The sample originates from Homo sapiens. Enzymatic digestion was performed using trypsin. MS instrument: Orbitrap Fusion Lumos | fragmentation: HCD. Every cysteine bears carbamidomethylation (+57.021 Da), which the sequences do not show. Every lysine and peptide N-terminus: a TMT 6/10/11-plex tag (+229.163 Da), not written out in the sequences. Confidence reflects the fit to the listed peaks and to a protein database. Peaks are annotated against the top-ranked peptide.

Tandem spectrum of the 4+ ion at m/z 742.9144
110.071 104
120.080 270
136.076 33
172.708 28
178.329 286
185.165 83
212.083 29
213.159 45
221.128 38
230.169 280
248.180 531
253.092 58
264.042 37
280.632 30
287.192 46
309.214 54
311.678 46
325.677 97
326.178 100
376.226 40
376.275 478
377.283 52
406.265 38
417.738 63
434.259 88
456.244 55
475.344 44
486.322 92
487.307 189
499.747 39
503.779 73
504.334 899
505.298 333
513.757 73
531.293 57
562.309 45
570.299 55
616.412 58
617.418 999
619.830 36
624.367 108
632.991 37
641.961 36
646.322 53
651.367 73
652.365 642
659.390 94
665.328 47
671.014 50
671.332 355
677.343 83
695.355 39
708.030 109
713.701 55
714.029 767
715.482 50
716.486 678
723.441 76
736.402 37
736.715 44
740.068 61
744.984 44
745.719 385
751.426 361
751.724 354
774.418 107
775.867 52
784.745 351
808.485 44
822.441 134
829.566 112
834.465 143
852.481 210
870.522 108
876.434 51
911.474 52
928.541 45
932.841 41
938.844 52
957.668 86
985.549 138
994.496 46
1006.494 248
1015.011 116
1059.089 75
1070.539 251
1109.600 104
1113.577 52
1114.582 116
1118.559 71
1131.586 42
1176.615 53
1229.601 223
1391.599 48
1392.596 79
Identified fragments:
376.275: y1 +K
504.334: y2 +Q
617.418: y3 +I
309.214: y3(2+)
716.486: y4 +V
829.566: y5 +I
870.522: y11(2+)
985.549: y13(2+) +DD
1059.089: y14(2+) +F
1109.600: y15(2+) +T
740.068: y15(3+)
287.192: b1 +G
434.259: b2 +F
505.298: b3 +A
652.365: b4 +F
751.426: b5 +V
852.481: b6 +T
1114.582: b8 +FD
1229.601: b9 +D
1070.539: b15(2+)
714.029: b15(3+)
751.724: b16(3+) +I
1176.615: b17(2+) +V
784.745: b17(3+)
822.441: b18(3+) +I
486.322: y2-H2O
487.307: y2-NH3
834.465: b6-H2O
1118.559: b16-NH3(2+)
406.265: a2
624.367: a4
723.441: a5
185.165: internal IV-CO
213.159: internal IV
253.092: internal DH
659.390: internal SVDK
110.071: immonium H
120.080: immonium F
230.169: tag ion
Proposed peptides:
  GFAFVTFDDHDSVDKIVIQK	0.99
Modified residues: only the fixed ones; Monoisotopic mass: 2967.6314 Da; Precursor error: -1.0 ppm; Bond coverage: 14 of 19; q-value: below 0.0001; Precursor neutral mass: 2967.628 Da; Residues whose order the peaks leave open: H10-K15